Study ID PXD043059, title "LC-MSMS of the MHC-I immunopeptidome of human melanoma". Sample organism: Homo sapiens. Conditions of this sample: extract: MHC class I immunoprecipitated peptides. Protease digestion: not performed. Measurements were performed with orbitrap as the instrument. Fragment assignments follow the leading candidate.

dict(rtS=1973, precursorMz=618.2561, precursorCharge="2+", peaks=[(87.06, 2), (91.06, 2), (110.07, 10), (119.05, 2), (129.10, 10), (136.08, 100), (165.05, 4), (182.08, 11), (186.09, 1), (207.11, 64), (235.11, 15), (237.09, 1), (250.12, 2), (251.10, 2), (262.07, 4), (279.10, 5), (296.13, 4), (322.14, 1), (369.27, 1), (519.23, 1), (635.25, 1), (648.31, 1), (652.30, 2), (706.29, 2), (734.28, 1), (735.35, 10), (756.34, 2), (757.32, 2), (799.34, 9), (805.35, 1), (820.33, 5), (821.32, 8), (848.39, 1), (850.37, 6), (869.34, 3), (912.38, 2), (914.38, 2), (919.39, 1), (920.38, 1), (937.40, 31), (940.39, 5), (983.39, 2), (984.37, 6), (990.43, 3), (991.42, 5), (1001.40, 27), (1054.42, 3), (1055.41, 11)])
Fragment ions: 182.08 = y1 | 296.13 = y2 | 652.30 = y5 | 799.34 = y6 | 914.38 = y7 | 1001.40 = y8 | 235.11 = b2 | 322.14 = b3 | 869.34 = b7 | 940.39 = b8 | 1054.42 = b9 | 279.10 = y2-NH3 | 735.35 = y6-CH4SO | 850.37 = y7-CH4SO | 937.40 = y8-CH4SO | 983.39 = y8-H2O | 984.37 = y8-NH3 | 805.35 = b7-CH4SO | 990.43 = b9-CH4SO | 207.11 = a2 | 186.09 = internal AN | 251.10 = internal YS | 87.06 = immonium N | 136.08 = immonium Y
Putative peptide: AYSDM[+15.9949]REANY
Certainty: 99%
Calculated monoisotopic mass: 1234.4925 Da; Error: +4.2 ppm; Matched intensity: 79%; Cleavages seen: 7 of 9; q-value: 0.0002; Measured neutral mass: 1234.498 Da